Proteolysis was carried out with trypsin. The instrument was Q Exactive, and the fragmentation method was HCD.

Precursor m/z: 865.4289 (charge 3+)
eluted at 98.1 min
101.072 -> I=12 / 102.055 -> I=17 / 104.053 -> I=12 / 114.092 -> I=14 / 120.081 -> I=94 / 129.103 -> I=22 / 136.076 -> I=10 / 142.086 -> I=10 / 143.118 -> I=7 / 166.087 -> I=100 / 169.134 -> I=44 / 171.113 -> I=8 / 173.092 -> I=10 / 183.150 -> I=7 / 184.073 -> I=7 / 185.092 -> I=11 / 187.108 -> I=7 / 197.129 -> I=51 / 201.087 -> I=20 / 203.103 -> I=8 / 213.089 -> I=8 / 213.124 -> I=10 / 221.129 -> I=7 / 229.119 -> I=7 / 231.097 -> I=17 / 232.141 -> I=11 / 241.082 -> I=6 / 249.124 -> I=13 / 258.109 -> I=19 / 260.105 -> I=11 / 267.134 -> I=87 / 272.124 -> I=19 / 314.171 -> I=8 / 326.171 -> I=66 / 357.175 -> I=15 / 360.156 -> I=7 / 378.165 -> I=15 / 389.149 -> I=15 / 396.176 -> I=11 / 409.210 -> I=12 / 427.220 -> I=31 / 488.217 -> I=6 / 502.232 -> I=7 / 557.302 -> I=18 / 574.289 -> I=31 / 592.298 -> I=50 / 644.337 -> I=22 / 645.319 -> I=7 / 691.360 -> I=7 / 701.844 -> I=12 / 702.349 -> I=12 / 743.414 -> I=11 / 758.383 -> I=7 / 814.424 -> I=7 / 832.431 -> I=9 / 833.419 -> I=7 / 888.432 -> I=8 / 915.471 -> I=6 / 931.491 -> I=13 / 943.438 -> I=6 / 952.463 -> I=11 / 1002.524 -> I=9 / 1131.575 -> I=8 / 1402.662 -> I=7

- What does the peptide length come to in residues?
  23 residues in total.

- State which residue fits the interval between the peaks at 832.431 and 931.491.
  The spacing comes out at 99.060. That corresponds to valine (V), residue mass 99.068.

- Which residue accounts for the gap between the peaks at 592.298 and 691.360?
  The gap is 99.062, which matches valine (V), residue mass 99.068.

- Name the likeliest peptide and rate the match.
  IKEEQGFVAEAAELMQEVPVETF
Confidence: confident

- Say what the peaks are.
  immonium Q (101.072) | immonium E (102.055) | immonium M (104.053) | immonium F (120.081) | internal-VA-CO (143.118) | y1 (166.087) | internal-VP-CO (169.134) | internal-VA (171.113) | internal-AE-CO (173.092) | internal-VP (197.129) | internal-AE (201.087) | internal-ET-CO (203.103) | internal-ET-H2O (213.089) | internal-EV (229.119) | internal-ET (231.097) | y2-H2O (249.124) | internal-EQ (258.109) | internal-MQ (260.105) | y2 (267.134) | internal-AEA (272.124) | internal-AEL (314.171) | internal-EVP (326.171) | internal-QEV (357.175) | y3-H2O (378.165) | internal-MQE (389.149) | y3 (396.176) | internal-PVET (427.220) | internal-MQEV (488.217) | internal-ELMQ (502.232) | y5-H2O (574.289) | y5 (592.298) | y6 (691.360) | b13²⁺ (701.844) | b13²⁺ M+1 (702.349) | b14²⁺ (758.383) | b7-H2O (814.424) | b7 (832.431) | b8 (931.491) | b17-H2O²⁺ (943.438) | b17²⁺ (952.463) | b9 (1002.524) | b10 (1131.575) | b13 (1402.662)

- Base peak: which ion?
  m/z 166.087 is due to y1, that is, the last residue (F), charge 1+.

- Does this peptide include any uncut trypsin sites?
  1, after K2.

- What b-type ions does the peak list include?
  b7, b8, b9, b10, b13, b14 and b17.

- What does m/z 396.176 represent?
  m/z 396.176 is due to y3, that is, the last 3 residues (ETF), charge 1+.